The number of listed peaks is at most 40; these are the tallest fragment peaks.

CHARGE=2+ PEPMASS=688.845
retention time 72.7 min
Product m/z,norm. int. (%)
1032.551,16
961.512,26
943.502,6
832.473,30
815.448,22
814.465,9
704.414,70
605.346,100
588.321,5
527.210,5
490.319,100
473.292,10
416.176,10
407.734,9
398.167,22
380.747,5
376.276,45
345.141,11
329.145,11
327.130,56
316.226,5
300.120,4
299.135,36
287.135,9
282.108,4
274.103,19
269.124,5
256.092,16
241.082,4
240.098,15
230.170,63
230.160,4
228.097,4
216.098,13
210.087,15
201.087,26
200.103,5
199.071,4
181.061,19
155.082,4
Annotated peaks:
376.28: y1 +K(tmt)
490.32: y2 +N
605.35: y3 +D
704.41: y4 +V
832.47: y5 +Q
961.51: y6 +E
1032.55: y7 +A
274.10: b3 +ESG
345.14: b4 +A
416.18: b5 +A
473.29: y2-NH3
588.32: y3-NH3
814.47: y5-H2O
815.45: y5-NH3
407.73: y5-H2O++
943.50: y6-H2O
199.07: b2-H2O
256.09: b3-H2O
327.13: b4-H2O
398.17: b5-H2O
527.21: b6-H2O
200.10: internal GAA
201.09: internal AE
216.10: internal SGA
287.14: internal SGAA
329.15: internal AEQ
230.17: tag ion
Interpretation: ESGAAEQVDNK(tmt)
Probability: 99%
Elemental formula: C53[13C]4H94N15[15N]O23
Share of listed intensity explained: 85%
Backbone bonds with an ion: 8 of 10
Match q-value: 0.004
Source protein: Rabankyrin-5 (ANKFY1, Q9P2R3)
Residues: 860-870
Observed mass: 1375.675 Da
Order not fixed by the main ion series: E1-G3

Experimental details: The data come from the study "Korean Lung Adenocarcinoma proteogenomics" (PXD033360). Species sampled: Homo sapiens. The sample: material: lung tissue; clinical group: never-smoker lung adenocarcinoma without EGFR or ALK alteration; extract: tryptic peptides, high-pH reversed-phase fraction, global proteome; fraction: 10. Cleaved with trypsin. Fragmentation by HCD; spectra measured on Q Exactive.